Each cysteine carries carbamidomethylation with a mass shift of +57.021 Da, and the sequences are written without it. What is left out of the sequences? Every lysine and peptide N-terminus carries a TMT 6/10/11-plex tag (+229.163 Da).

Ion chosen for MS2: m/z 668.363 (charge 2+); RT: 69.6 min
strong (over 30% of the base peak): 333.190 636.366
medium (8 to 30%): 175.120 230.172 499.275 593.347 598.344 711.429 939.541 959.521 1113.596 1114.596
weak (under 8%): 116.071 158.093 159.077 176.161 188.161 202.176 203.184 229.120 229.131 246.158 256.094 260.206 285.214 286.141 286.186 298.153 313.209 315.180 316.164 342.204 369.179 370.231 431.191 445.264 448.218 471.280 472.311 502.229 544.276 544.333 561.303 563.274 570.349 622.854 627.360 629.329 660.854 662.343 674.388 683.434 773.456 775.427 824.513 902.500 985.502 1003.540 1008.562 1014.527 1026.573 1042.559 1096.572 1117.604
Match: M(+15.99)GEVILDSAR (high, 99%)
Mods: oxidation on M1
Chemical formula: C53[13C]4H99N14[15N]O19S
Calculated monoisotopic mass: 1334.7067 Da
Share of listed intensity explained: 72%
Backbone bonds with an ion: 9 of 9
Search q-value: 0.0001
Source protein: UPF0210 protein Dhaf_1127 (Dhaf_1127, B8FZW3)
Peaks accounted for: 636.366 is parent-CH4SO²⁺, 333.190 is y3, 939.541 is b7-CH4SO, 598.344 is b4-CH4SO, 959.521 is y9, 175.120 is y1, 711.429 is b5-CH4SO, 499.275 is b3-CH4SO, 230.172 is intact tag, 773.456 is y7, 158.093 is y1-NH3, 824.513 is b6-CH4SO, 662.343 is b4, 316.164 is y3-NH3, 229.131 is y2-NH3, 674.388 is y6, 775.427 is b5, 1026.573 is b8-CH4SO, 246.158 is y2, 902.500 is y8, 431.191 is y4-NH3, 563.274 is b3, 448.218 is y4, 561.303 is y5, 286.141 is int. GEV, 370.231 is b2-CH4SO, 315.180 is y3-H2O, 342.204 is int. EVI, 544.276 is y5-NH3, 1003.540 is b7

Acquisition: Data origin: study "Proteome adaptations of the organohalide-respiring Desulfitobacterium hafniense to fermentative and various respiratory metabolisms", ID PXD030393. The sample material stems from Desulfitobacterium hafniense DCB-2. Experimental condition: strain: DCB-2; material: cells; extract: OFF-Gel peptide fraction; fraction: 01. Digestion of the proteins employed trypsin. Mass spectrometer: Orbitrap Fusion Lumos. Fragmentation method: HCD.